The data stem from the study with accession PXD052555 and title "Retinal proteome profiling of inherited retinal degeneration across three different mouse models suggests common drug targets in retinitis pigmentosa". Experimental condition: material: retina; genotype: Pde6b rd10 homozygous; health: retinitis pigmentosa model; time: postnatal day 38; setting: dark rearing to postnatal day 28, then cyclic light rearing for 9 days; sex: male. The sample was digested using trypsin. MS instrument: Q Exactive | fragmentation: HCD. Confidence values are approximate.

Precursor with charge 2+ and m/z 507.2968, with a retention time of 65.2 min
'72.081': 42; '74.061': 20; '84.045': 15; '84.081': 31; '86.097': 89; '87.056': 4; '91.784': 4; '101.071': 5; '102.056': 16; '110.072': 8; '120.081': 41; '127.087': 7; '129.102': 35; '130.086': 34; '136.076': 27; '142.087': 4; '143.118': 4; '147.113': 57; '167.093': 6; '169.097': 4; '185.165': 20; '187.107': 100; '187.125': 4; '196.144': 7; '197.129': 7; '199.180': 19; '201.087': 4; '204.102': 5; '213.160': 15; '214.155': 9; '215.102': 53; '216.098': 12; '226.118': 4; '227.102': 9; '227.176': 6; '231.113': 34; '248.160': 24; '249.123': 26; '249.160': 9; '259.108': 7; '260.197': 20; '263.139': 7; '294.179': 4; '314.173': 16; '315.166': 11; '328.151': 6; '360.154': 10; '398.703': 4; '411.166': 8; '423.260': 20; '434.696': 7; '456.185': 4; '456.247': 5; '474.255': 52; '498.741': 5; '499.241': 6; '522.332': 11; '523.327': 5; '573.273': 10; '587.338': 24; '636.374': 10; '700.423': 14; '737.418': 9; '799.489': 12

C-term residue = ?
Lysine (K)

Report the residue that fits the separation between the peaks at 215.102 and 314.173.
For a gap of 99.071, the match is valine (V), with residue mass 99.068.

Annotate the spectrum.
147.113 = y1 +K, 248.160 = y2 +T, 474.255 = y4 +PE, 587.338 = y5 +L, 700.423 = y6 +I, 799.489 = y7 +V, 215.102 = b2 +DV, 314.173 = b3 +V, 129.102 = y1-H2O, 130.086 = y1-NH3, 456.247 = y4-H2O, 522.332 = b5-H2O, 187.107 = a2, 185.165 = internal-VI-CO, 199.180 = internal-IL-CO, 213.160 = internal-VI, 227.102 = internal-PE, 227.176 = internal-IL, 328.151 = internal-PET, 72.081 = imm V, 74.061 = imm T, 84.045 = imm E-H2O, 84.081 = imm K-NH3, 86.097 = imm L/I, 102.056 = imm E

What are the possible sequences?
DVVILPETK
Chance of being right: 0.99

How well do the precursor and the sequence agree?
The error is -1.4 ppm relative to the theoretical m/z of 507.2975.